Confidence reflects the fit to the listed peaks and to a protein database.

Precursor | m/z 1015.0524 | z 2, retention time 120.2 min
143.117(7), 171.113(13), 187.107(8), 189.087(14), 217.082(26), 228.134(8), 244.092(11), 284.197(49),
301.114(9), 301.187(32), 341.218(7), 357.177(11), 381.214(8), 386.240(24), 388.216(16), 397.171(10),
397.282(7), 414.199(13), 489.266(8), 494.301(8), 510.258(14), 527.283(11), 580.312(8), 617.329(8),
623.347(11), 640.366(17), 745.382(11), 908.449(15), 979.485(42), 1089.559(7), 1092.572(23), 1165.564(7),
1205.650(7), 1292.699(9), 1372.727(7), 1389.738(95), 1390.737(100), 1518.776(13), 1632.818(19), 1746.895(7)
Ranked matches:
1. GIILNEPSLIAYQQTSPGK | 99%
Modified residues: none
Precursor mass error: +0.5 ppm
Bonds covered: 14 of 18
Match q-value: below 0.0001
Source protein: Cell shape-determining protein MreB (mreB, A0A161PPD9)
Residues: 33-51
Protein's organism: Bdellovibrio bacteriovorus
Observed mass: 2028.090 Da
Peak assignments: 143.12: a2 | 171.11: b2 | 187.11: y2-17 | 189.09: int(TS) | 228.13: int(LN) | 244.09: int(NE) | 284.20: b3 | 301.19: y3 | 341.22: int(ILN) | 357.18: int(LNE) | 388.22: y4 | 397.28: b4 | 414.20: int(QTSP) | 489.27: y5 | 494.30: b5-17 | 617.33: y6 | 640.37: b6 | 745.38: y7 | 908.45: y8 | 979.49: y9 | 1092.57: y10 | 1205.65: y11 | 1389.74: y13 | 1390.74: y13 isotope | 1518.78: y14 | 1632.82: y15

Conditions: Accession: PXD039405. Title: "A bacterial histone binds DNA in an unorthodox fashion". The sample: organism: Bdellovibrio bacteriovorus; material: cells; extract: whole cell extract; method: Q Exactive, HCD, 120 min gradient. Digestion: trypsin. How were the ions fragmented? By HCD.